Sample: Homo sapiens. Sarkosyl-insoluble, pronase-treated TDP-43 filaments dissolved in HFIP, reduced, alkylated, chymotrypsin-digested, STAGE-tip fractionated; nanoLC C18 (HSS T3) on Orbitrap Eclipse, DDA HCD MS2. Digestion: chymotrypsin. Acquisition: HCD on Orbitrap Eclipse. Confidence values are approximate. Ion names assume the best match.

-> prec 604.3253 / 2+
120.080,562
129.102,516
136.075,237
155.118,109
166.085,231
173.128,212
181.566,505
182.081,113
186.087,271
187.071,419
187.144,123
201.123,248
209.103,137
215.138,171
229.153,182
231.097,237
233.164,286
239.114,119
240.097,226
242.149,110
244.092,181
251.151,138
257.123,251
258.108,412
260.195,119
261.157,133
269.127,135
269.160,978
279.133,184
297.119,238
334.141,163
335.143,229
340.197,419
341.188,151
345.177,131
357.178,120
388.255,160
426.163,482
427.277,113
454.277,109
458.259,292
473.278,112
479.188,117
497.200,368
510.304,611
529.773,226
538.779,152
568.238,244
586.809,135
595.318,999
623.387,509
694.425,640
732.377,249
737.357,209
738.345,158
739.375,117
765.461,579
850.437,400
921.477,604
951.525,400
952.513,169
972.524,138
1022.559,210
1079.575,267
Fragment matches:
m/z 269.160: y2
m/z 340.197: y3
m/z 510.304: y5
m/z 623.387: y6
m/z 694.425: y7
m/z 765.461: y8
m/z 951.525: y10
m/z 1022.559: y11
m/z 1079.575: y12
m/z 186.087: b2
m/z 257.123: b3
m/z 538.779: b12^2+
m/z 251.151: y2-18
m/z 239.114: b3-18
m/z 240.097: b3-17
m/z 297.119: b4-17
m/z 426.163: b5-17
m/z 497.200: b6-17
m/z 568.238: b7-17
m/z 737.357: b9-18
m/z 738.345: b9-17
m/z 850.437: b10-18
m/z 921.477: b11-18
m/z 529.773: b12-18^2+
m/z 595.318: parent-18^2+
m/z 187.071: internal GE
m/z 209.103: internal AH
m/z 242.149: internal ALG
m/z 258.108: internal AGE
Candidate peptides:
1. QGAGEAALGIAHL 99%
Modified residues: none
Precursor error: +0.3 ppm
Cleavages seen: 10 of 12
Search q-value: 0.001
Source protein: NADP-dependent malic enzyme (ME1, P48163)
Position in protein: 300-312
Species: Homo sapiens
Precursor neutral mass: 1206.636 Da